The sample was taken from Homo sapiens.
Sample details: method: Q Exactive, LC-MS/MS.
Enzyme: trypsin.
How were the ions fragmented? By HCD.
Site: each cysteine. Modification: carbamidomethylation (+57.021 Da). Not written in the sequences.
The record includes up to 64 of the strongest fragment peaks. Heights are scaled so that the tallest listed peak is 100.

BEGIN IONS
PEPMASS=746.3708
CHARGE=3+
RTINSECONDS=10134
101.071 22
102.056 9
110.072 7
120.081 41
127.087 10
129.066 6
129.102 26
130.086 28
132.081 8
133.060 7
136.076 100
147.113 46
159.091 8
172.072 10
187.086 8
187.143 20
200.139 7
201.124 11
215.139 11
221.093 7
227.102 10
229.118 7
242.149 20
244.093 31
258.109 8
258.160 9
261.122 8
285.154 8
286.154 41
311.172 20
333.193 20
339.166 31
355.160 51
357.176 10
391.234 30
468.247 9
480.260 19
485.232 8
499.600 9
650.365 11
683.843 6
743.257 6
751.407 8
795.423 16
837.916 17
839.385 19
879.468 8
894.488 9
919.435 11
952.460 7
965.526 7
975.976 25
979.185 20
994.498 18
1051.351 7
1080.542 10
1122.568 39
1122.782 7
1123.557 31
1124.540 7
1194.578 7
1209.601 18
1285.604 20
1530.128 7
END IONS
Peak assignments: y1 147.113; y2 333.193; y3 480.260; y5 650.365; y6 751.407; y7 879.468; y8 994.498; y10 1122.568; y11 1285.604; b2 244.093; b3 357.176; b4 485.232; b7 839.385; b8 952.460; y1-H2O 129.102; y1-NH3 130.086; b3-H2O 339.166; a1 102.056; GA internal 129.066; YG internal 221.093; PE internal 227.102; LQ internal 242.149; EQ internal 258.109; QPE internal 355.160; LQPE internal 468.247; Imm-Q 101.071; Imm-F 120.081; Imm-Y 136.076; Imm-W 159.091
Suggested sequence: ENLQPEQIYGADQTGLFWK [0.99]
Modified residues: none
Theoretical neutral mass: 2236.0800 Da
Error: +4.7 ppm
From protein: Tigger transposable element-derived protein 2 (TIGD2, Q4W5G0)
Species: Homo sapiens
Neutral mass: 2236.091 Da